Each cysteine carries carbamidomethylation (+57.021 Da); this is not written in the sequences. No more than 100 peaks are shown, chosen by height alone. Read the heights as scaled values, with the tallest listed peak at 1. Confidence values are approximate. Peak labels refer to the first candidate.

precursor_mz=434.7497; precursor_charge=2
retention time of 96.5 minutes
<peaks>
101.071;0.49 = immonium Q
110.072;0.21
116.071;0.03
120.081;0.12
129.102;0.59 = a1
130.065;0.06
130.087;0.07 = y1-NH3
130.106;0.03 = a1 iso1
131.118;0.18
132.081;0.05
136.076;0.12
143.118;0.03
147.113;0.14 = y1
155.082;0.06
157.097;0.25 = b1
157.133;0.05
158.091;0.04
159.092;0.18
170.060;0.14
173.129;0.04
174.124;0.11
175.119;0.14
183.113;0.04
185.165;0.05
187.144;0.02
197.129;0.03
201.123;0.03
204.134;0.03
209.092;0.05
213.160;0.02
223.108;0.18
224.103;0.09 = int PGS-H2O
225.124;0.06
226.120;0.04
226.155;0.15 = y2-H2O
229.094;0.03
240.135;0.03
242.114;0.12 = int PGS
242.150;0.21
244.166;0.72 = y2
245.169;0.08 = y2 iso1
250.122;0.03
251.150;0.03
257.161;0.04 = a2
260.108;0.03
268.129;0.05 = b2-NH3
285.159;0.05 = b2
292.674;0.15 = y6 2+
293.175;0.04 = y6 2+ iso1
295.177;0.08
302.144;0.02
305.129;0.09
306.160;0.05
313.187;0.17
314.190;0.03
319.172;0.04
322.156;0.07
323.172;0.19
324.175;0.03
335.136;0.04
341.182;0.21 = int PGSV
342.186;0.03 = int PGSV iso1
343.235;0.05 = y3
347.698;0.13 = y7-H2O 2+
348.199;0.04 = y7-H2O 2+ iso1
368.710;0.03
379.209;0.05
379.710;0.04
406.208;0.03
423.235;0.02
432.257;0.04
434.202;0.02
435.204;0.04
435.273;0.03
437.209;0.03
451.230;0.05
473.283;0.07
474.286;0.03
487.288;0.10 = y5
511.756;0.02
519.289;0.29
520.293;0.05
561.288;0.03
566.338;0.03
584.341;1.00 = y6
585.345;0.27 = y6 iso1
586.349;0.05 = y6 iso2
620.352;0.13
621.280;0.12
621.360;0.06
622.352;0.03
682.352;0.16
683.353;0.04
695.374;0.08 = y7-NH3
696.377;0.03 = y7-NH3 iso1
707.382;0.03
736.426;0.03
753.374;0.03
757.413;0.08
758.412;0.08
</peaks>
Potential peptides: {"(carb)-LQPGSVPK": "99%"}
Molecular formula: C38H65N11O12; Source protein: Calponin-2 (CNN2, Q99439); Residues: 67-74; Organism: Homo sapiens; Neutral mass: 867.485 Da

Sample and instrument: Origin (species): Homo sapiens. Sample conditions: material: cell line; strain: KURAMOCHI. Cleaved with trypsin. Acquired with HCD fragmentation.